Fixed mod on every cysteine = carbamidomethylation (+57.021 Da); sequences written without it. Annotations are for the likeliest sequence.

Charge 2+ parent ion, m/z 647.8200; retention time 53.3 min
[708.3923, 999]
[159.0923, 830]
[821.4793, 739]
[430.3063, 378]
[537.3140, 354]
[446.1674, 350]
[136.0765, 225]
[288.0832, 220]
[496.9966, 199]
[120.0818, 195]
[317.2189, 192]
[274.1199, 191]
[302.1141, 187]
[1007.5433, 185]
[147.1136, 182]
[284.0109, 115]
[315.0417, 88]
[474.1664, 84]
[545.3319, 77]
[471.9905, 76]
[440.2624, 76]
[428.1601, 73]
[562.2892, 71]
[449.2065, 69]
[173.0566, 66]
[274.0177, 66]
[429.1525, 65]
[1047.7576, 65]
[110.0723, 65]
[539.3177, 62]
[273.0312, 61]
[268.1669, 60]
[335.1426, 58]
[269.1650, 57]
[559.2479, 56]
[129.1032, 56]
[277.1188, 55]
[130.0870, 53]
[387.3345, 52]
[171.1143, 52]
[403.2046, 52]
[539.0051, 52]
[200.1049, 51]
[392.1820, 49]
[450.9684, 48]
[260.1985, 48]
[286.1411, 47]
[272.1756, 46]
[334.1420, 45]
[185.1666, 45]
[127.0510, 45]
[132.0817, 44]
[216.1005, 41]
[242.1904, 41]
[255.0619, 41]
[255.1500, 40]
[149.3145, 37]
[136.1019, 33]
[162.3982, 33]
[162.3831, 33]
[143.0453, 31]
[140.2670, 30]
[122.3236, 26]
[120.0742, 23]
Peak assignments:
y1: 147.1136
y2: 260.1985
y3: 317.2189
y4: 430.3063
y5: 545.3319
y6: 708.3923
y7: 821.4793
b2: 173.0566
b3: 288.0832
b4: 474.1664
y1-H2O: 129.1032
y1-NH3: 130.0870
a4: 446.1674
int. LG: 171.1143
int. DW-CO: 274.1199
int. DLG: 286.1411
int. DW: 302.1141
int. IYD: 392.1820
int. YDLG: 449.2065
immonium Y: 136.0765
immonium W: 159.0923
Call: GDDWIYDLGIK (firm)
Modifications: none; Monoisotopic mass: 1293.6241 Da; Intensity explained: 63%; Bond coverage: 9 of 10; Measured neutral mass: 1293.625 Da

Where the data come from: Sample source (organism): Homo sapiens. Precursor fragmentation: HCD.